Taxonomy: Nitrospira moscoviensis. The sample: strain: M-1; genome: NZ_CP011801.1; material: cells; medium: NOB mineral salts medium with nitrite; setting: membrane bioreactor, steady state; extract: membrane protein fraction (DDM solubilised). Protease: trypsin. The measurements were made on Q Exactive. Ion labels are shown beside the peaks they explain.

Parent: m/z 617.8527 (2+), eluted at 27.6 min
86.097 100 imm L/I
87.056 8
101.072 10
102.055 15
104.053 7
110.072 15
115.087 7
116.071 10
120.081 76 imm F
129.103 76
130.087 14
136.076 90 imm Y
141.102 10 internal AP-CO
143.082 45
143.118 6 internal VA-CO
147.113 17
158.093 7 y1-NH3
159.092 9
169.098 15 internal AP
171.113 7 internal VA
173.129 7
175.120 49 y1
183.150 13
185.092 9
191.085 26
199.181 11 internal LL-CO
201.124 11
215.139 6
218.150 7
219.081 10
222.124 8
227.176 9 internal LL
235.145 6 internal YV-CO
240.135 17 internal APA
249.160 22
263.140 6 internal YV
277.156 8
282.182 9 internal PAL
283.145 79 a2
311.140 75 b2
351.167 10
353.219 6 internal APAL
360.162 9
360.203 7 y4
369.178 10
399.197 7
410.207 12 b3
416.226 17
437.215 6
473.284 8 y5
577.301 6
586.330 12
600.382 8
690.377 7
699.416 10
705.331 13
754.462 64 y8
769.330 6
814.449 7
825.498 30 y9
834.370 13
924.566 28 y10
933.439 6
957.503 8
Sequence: FYVAPALLGGAR, 99%
Molecular formula: C59H91N15O14
Calculated mass: 1233.6870 Da
Precursor mass error: +3.1 ppm
Backbone bonds with an ion: 6 of 11
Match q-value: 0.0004
Protein's organism: Nitrospira moscoviensis
Order not fixed by the main ion series: F1-Y2, P5-L7, G9-A11